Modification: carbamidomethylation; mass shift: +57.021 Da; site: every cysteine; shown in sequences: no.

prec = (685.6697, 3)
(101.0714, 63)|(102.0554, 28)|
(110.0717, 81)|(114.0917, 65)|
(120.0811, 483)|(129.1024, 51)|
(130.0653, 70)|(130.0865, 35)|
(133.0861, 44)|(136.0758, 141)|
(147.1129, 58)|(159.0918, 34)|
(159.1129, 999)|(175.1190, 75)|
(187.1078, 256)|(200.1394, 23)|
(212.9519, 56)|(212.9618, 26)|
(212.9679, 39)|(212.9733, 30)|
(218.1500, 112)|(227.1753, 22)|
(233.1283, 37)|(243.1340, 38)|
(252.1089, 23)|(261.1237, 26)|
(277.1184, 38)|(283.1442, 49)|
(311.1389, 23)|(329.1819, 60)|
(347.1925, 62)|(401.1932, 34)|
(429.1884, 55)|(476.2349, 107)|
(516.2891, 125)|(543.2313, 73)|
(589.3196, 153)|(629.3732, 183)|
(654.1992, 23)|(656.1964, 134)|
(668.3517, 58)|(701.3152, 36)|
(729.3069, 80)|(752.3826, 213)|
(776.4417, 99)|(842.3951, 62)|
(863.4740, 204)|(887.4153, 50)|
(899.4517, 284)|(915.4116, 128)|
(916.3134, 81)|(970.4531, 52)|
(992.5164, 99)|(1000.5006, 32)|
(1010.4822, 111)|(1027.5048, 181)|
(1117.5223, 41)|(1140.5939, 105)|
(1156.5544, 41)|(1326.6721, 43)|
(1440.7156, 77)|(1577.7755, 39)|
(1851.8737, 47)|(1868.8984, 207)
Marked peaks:
101.07	immonium Q
102.06	immonium E
110.07	immonium H
120.08	immonium F
129.10	y1-H2O
130.09	y1-NH3
136.08	immonium Y
147.11	y1
159.09	immonium W
159.11	a2
187.11	b2
200.14	y2-H2O
218.15	y2
243.13	int. LE
252.11	int. HN
283.14	int. FY-CO
311.14	int. FY
329.18	y3-H2O
347.19	y3
429.19	int. SGFH
476.23	y4
589.32	y5
752.38	y6
887.42	a8
899.45	y7
915.41	b8
1010.48	b9-H2O
1027.50	y8
1140.59	y9
1156.55	b10
1326.67	y10
1440.72	y11
1577.78	y12
1851.87	y15-NH3
1868.90	y15
Top hit: SVSGFHNWLQFYLEEAK
Chance of being right: 0.99
Modified residues: none | Molecular formula: C97H135N23O27 | Theoretical neutral mass: 2053.9898 Da | Precursor error: -1.2 ppm | Matched intensity: 70% | Cleavages seen: 13 of 16 | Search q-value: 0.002 | Measured neutral mass: 2053.987 Da | Residues the ladder does not order: S1-V2, S3-F5

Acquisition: The sample material stems from Nicotiana benthamiana. Conditions of this sample: material: leaf; extract: streptavidin-enriched biotinylated proteins; treatment: biotin labelling; method: Q Exactive HF, top7; pooled peak list. Proteins were cut into peptides with trypsin. These are deconvoluted peaks, so an ion of higher charge, the precursor included, can appear at its 1+ m/z.